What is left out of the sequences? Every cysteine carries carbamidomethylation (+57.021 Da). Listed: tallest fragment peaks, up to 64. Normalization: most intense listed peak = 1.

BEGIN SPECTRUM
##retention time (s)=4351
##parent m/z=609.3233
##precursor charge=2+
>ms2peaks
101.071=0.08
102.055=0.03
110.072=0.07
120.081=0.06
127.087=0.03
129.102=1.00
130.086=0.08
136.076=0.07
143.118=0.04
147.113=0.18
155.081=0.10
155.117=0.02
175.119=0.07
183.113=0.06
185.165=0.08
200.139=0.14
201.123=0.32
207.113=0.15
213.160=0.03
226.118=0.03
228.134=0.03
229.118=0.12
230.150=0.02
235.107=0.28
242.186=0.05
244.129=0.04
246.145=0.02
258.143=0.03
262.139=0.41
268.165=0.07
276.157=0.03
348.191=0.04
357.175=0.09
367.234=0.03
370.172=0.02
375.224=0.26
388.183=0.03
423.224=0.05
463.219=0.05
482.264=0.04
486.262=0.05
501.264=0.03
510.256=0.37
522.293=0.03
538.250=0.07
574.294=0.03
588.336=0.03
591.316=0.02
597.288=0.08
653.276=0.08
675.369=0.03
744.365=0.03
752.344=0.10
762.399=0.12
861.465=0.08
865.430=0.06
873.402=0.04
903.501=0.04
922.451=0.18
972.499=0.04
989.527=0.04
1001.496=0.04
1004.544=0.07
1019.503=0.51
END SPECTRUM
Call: DIQVSSGGVLKD
ID confidence: very high, 99%
Molecular formula: C51H88N14O20
Monoisotopic mass: 1216.6299 Da
Error: +1.7 ppm
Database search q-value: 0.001
From protein: Ectonucleoside triphosphate diphosphohydrolase 1 (Entpd1, P55772)
Position in protein: 268-279
Taxon: Mus musculus
Cleavage: one end was not made by the enzyme
Order not shown by the fragments: D1-I2, G7-V9, K11-D12
Peak assignments: 101.071 is imm Q | 201.123 is a2 | 229.118 is b2 | 244.129 is y2-H2O | 262.139 is y2 | 357.175 is b3 | 375.224 is y3 | 486.262 is y10-H2O++ | 588.336 is y6 | 675.369 is y7 | 762.399 is y8 | 861.465 is y9 | 972.499 is y10-NH3 | 989.527 is y10

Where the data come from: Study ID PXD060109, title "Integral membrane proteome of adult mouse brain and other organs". Sample organism: Mus musculus. Cleavage enzyme: trypsin.